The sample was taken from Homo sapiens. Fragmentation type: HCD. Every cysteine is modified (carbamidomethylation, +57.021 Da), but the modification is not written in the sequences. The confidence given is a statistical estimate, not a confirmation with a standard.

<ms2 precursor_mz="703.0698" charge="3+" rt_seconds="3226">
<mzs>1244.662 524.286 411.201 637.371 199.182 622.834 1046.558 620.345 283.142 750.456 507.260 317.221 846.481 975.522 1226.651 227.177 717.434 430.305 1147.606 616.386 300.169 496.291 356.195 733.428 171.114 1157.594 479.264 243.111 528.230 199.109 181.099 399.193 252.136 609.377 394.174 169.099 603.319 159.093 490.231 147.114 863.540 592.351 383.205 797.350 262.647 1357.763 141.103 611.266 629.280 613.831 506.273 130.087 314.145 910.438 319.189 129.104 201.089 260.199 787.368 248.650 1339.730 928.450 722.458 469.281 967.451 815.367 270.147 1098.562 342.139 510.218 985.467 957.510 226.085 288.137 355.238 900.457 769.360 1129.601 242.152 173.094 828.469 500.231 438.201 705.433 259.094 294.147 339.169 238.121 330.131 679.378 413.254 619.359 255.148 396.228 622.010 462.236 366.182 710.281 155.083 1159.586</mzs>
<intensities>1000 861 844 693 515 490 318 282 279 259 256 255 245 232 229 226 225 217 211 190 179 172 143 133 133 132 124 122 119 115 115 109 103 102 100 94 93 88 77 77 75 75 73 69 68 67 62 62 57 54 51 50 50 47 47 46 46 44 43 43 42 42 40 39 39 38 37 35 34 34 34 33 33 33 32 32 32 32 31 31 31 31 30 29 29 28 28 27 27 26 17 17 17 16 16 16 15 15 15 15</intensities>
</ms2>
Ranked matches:
  LLPANQIIPTAEETWLGLK 0.99
PTMs: none
Monoisotopic mass: 2106.1725 Da
Bonds covered: 14 of 18
Protein's organism: Homo sapiens
Precursor neutral mass: 2106.188 Da
Fragment assignments: y1-H2O 129.104 | y1-NH3 130.087 | int(PA-CO) 141.103 | y1 147.114 | int(TA-H2O) 155.083 | imm W 159.093 | int(PA) 169.099 | int(LG) 171.114 | int(TA) 173.094 | int(PT-H2O) 181.099 | int(PT) 199.109 | a2 199.182 | int(AE) 201.089 | b2 227.177 | int(QI) 242.152 | int(NQ) 243.111 | int(PTA-H2O) 252.136 | int(EE) 259.094 | y2 260.199 | int(PTA) 270.147 | int(PAN) 283.142 | int(TW) 288.137 | int(ANQ) 314.145 | y3 317.221 | int(AEE) 330.131 | int(QII) 355.238 | int(NQI) 356.195 | int(LPAN) 396.228 | int(PTAE) 399.193 | int(PANQ) 411.201 | y4 430.305 | int(NQII) 469.281 | int(PANQI) 524.286 | int(PTAEE) 528.230 | a6 609.377 | y11-H2O++ 613.831 | y5 616.386 | b6-H2O 619.359 | b6-NH3 620.345 | y11++ 622.834 | int(PTAEET) 629.280 | b6 637.371 | y12++ 679.378 | y6 717.434 | a7 722.458 | b7-NH3 733.428 | b7 750.456 | y7-H2O 828.469 | y7 846.481 | b8 863.540 | y8-H2O 957.510 | y8 975.522 | y9 1046.558 | y10-H2O 1129.601 | y10 1147.606 | y11-H2O 1226.651 | y11 1244.662 | y12-H2O 1339.730